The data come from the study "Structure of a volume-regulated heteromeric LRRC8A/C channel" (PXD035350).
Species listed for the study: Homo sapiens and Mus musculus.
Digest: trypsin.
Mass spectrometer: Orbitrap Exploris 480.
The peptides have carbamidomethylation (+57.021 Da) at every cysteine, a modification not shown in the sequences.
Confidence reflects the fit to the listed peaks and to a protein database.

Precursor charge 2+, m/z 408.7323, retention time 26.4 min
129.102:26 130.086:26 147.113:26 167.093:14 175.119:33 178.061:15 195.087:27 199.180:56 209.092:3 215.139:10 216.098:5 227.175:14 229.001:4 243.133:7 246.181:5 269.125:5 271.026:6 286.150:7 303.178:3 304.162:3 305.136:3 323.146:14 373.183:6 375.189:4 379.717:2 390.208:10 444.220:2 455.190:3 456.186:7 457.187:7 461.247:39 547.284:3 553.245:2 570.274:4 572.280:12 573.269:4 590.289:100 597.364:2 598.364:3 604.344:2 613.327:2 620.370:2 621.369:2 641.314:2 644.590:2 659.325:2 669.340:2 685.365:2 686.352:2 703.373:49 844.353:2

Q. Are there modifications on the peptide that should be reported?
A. The answer is no.

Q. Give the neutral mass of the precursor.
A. Neutral mass = 2 × (m/z − 1.00728) = 815.450 Da.

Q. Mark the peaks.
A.
- 175.119: y1
- 199.180: a2
- 215.139: internal LE-CO
- 216.098: internal SQ
- 227.175: b2
- 243.133: internal LE
- 286.150: y2-NH3
- 303.178: y2
- 373.183: y3-NH3
- 390.208: y3
- 444.220: y4-NH3
- 461.247: y4
- 572.280: y5-H2O
- 590.289: y5
- 685.365: y6-H2O
- 686.352: y6-NH3
- 703.373: y6

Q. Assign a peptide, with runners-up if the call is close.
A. ILEASQR
Estimated confidence: 99%

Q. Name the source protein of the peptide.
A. CASP8-associated protein 2 (CASP8AP2, Q9UKL3, Homo sapiens), residues 277 to 283; number of other genes with the same peptide: 1.

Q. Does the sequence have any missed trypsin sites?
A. No.

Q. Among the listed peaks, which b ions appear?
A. b2.